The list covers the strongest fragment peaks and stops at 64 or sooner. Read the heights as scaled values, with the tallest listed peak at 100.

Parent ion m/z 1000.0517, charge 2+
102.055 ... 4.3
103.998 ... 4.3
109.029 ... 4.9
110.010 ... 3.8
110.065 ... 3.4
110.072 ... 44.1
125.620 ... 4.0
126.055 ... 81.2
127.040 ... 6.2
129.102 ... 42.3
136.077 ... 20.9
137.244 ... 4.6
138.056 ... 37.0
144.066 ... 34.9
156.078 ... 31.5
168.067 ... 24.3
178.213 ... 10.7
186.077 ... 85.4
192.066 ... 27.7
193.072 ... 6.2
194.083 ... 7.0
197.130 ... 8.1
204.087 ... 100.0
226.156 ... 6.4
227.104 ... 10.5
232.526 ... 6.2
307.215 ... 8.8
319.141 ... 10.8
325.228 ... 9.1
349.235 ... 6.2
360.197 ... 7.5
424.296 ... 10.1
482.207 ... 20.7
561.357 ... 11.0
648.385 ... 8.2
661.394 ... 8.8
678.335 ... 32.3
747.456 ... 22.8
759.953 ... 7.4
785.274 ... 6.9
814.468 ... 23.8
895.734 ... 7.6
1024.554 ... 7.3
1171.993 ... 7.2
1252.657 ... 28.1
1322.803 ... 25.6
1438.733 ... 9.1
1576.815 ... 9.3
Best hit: KPVVHSVPVVAAHPVYYH
Confidence in the match: 99%
Not ruled out: none
Chemical formula: C96H143N25O22; Theoretical neutral mass: 1998.0840 Da; Precursor mass error: +2.4 ppm; Intensity explained: 32%; Bonds covered: 10 of 17; From protein: Uncharacterized protein LOC103524954 isoform X1 (LOC103524954, A0A3Q0III8); Position in protein: 74-91; Protein's organism: Diaphorina citri; Measured neutral mass: 1998.089 Da; Order not shown by the fragments: K1-P2, P8-H13, P14-V15
Peaks accounted for: 110.072 = imm(H); 678.335 = y5; 156.078 = y1; 1252.657 = y11; 747.456 = b7; 136.077 = imm(Y); 482.207 = y3; 561.357 = b5; 319.141 = y2; 424.296 = b4; 1438.733 = y13; 325.228 = b3; 661.394 = b13²⁺; 307.215 = b3-H2O; 648.385 = b6; 360.197 = int PVY; 226.156 = b2

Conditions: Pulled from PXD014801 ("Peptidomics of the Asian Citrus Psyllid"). Source species: Diaphorina citri. Measurement was carried out with no protease digestion. The data come from Orbitrap Fusion Lumos.